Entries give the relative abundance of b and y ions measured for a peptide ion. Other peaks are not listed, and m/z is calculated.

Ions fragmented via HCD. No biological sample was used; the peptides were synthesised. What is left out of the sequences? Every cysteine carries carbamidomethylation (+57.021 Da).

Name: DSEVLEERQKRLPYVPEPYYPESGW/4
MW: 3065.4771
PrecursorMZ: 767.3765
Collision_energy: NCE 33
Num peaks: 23
203.066 5 b2
205.097 100 y1
262.119 59 y2
332.109 12 b3
349.151 21 y3
431.177 5 b4
478.193 2 y4
575.246 48 y5
614.995 4 b15+++
647.346 7 b16+++
685.855 2 b11++
690.360 16 b17+++
722.711 13 b18+++
738.309 6 y6
742.397 2 b12++
777.066 5 b19+++
872.455 13 b14++
921.989 67 b15++
970.515 5 b16++
1035.037 75 b17++
1083.563 4 b18++
1165.095 39 b19++
1246.626 26 b20++

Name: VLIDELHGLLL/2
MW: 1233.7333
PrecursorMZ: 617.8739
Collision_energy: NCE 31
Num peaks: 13
132.102 24 y1
213.160 100 b2
245.186 29 y2
552.350 28 y5
665.434 12 y6
794.477 11 y7
820.456 7 b7
877.478 32 b8
909.504 66 y8
990.562 48 b9
1022.588 100 y9
1103.646 10 b10
1135.672 23 y10

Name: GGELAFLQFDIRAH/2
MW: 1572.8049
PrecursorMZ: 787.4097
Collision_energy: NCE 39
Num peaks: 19
115.050 25 b2
156.077 22 y1
227.114 13 y2
244.093 63 b3
357.177 16 b4
428.214 12 b5
443.730 1 y7++
496.299 100 y4
500.272 2 y8++
575.282 3 b6
611.326 13 y5
688.366 1 b7
758.394 20 y6
886.453 30 y7
999.537 30 y8
1146.605 27 y9
1217.643 18 y10
1330.727 1 y11
1347.706 1 b12

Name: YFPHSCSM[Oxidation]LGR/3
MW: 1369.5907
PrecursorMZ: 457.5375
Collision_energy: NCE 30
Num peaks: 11
175.119 23 y1
232.140 13 y2
311.139 10 b2
345.224 16 y3
482.210 92 y8++
530.737 100 y9++
579.292 10 y5
604.271 14 y10++
739.323 11 y6
826.355 69 y7
963.414 9 y8

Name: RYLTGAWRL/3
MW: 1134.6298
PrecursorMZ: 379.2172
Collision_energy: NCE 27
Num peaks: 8
132.102 25 y1
288.203 37 y2
320.172 77 b2
433.256 79 b3
474.282 100 y3
545.319 33 y4
591.325 61 b5
602.341 85 y5

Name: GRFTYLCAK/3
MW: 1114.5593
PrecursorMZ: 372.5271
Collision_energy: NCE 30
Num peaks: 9
147.113 27 y1
214.130 31 b2
218.150 42 y2
361.198 15 b3
378.181 100 y3
462.246 67 b4
491.265 78 y4
625.309 37 b5
654.328 14 y5

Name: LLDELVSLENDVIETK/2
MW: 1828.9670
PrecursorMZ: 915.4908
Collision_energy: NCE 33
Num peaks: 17
147.113 15 y1
227.175 28 b2
248.160 24 y2
342.202 53 b3
377.203 19 y3
471.245 69 b4
490.287 31 y4
584.329 22 b5
589.356 17 y5
704.383 8 y6
818.425 25 y7
947.468 35 y8
1060.552 29 y9
1147.584 100 y10
1246.652 58 y11
1359.737 14 y12
1603.806 14 y14

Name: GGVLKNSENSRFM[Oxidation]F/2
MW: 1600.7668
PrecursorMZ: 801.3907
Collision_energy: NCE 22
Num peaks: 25
214.119 58 b3
313.122 12 y2
327.203 61 b4
455.298 20 b5
460.190 10 y3
569.341 33 b6
571.799 7 b11++
616.291 10 y4
638.293 56 y10++
645.333 21 b12++
656.373 11 b7
694.835 67 y11++
703.323 13 y5
718.851 71 b13++
744.369 10 y12++
772.880 5 y13++
785.415 24 b8
817.366 30 y6
899.458 5 b9
946.409 14 y7
986.490 7 b10
1033.441 27 y8
1142.591 10 b11
1147.484 100 y9
1275.579 25 y10

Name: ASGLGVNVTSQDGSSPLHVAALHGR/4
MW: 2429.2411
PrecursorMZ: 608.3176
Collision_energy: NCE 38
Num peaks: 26
159.076 27 b2
175.119 39 y1
216.098 35 b3
232.140 23 y2
329.182 10 b4
369.199 33 y3
386.203 9 b5
430.746 50 y8++
482.283 23 y4
485.272 14 b6
535.815 46 y10++
553.320 30 y5
579.331 28 y11++
599.315 24 b7
622.847 9 y12++
624.358 100 y6
651.357 42 y13++
682.356 11 y20+++
698.383 15 b8
701.363 6 y21+++
708.871 51 y14++
723.426 68 y7
816.416 21 y16++
860.485 47 y8
866.940 13 y17++
1070.622 29 y10

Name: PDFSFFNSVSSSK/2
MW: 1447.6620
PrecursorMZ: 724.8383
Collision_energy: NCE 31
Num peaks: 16
147.113 19 y1
213.087 100 b2
234.145 11 y2
321.177 13 y3
360.155 35 b3
408.209 38 y4
447.187 16 b4
507.277 10 y5
594.309 16 y6
708.352 32 y7
741.324 3 b6
855.421 48 y8
1002.489 31 y9
1089.521 37 y10
1236.589 30 y11
1351.616 27 y12